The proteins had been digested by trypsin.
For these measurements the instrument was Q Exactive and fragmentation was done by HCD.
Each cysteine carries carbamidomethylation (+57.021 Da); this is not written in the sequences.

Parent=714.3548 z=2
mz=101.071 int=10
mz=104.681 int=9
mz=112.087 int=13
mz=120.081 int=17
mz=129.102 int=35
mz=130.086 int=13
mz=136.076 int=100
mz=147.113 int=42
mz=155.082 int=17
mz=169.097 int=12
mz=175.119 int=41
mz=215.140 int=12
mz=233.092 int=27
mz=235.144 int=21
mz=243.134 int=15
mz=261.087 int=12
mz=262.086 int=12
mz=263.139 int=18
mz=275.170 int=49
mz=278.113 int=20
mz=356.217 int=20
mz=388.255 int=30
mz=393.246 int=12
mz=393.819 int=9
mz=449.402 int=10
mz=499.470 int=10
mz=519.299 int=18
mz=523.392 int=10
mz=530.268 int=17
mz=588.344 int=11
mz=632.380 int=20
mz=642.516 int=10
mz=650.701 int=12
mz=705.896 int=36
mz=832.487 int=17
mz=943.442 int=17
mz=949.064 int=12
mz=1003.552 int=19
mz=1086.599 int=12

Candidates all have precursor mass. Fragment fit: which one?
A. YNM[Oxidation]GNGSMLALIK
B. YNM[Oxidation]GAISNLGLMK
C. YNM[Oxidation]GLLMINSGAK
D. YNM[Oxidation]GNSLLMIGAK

D fits best.

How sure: firm, 99%
Peaks accounted for: 129.102 (y(1)-H2O+), 130.086 (y(1)-NH3+), 136.076 (Imm-Y), 147.113 (y(1)+), 261.087 (b(2)-NH3+), 262.086 (internal NM[Oxidation]), 275.170 (y(3)+), 278.113 (b(2)+), 388.255 (y(4)+), 519.299 (y(5)+), 632.380 (y(6)+), 832.487 (y(8)+), 1003.552 (y(10)+), 1086.599 (y(11)-CH4SO+)